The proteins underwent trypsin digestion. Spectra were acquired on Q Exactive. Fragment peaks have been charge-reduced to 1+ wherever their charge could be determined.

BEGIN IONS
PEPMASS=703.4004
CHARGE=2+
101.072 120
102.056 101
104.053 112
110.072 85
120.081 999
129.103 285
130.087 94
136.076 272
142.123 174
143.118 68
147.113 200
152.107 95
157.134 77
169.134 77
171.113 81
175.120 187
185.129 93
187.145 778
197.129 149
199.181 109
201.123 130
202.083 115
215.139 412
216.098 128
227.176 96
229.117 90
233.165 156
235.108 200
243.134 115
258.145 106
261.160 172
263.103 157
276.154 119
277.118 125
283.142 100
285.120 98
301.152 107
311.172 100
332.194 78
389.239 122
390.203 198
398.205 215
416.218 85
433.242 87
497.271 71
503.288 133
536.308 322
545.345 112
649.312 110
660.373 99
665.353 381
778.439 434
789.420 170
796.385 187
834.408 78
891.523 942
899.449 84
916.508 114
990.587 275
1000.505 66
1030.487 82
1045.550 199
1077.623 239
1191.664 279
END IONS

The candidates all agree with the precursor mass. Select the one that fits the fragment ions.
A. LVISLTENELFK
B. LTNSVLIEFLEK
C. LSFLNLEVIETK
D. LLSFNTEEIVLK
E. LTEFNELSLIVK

Answer: B

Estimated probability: 99%
Interpreted peaks: y(1) +K (147.113); y(2) +E (276.154); y(3) +L (389.239); y(4) +F (536.308); y(5) +E (665.353); y(6) +I (778.439); y(7) +L (891.523); y(8) +V (990.587); y(9) +S (1077.623); y(10) +N (1191.664); b(2) +LT (215.139); b(4) +NS (416.218); y(1)-H2O (129.103); y(1)-NH3 (130.087); y(2)-H2O (258.145); b(2)-H2O (197.129); b(3)-H2O (311.172); b(4)-H2O (398.205); b(5)-H2O (497.271); a(2) (187.145); int LI-CO (199.181); int NS (202.083); int TN (216.098); int LI (227.176); int FL-CO (233.165); int IE (243.134); int FL (261.160); int EF (277.118); int NSV-H2O (283.142); int NSV (301.152); int IEF (390.203); int LIEF (503.288); imm. E (102.056); imm. F (120.081)